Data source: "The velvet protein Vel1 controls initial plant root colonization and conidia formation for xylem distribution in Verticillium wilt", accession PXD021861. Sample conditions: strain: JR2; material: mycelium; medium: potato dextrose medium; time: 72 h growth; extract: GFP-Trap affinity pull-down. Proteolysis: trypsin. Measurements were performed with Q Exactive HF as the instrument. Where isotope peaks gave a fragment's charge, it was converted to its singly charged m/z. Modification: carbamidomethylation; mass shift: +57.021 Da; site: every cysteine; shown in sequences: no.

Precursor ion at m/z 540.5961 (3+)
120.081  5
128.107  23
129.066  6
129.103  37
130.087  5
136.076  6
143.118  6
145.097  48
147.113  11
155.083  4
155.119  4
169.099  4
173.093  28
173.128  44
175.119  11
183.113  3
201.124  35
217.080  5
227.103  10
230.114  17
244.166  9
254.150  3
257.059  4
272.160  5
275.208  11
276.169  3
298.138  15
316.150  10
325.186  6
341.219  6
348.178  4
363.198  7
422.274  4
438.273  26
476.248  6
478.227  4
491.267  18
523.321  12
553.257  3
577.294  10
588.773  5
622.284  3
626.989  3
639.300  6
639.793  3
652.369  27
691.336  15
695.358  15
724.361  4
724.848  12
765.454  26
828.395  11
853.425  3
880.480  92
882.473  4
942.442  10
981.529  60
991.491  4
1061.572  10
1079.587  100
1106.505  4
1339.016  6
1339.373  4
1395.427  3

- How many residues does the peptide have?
  Number of residues: 15.

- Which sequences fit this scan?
  1. TAGLTAYNHNVDTSR | almost certain, 99%

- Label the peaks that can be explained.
  136.076 immonium Y, 145.097 a2, 155.083 b2-H2O, 173.093 b2, 175.119 y1, 230.114 b3, 254.150 GLT-H2O internal, 272.160 GLT internal, 298.138 VDT-H2O internal, 316.150 VDT internal, 325.186 b4-H2O, 363.198 y3, 478.227 y4, 553.257 y9++, 577.294 y5, 588.773 y10++, 639.300 y11++, 691.336 y6, 828.395 y7, 942.442 y8

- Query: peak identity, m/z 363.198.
  What appears at m/z 363.198 is y3, namely the last 3 residues (TSR), charge 1+.

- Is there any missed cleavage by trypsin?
  It has none.

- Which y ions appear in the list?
  y1, y3, y4, y5, y6, y7, y8, y9, y10 and y11.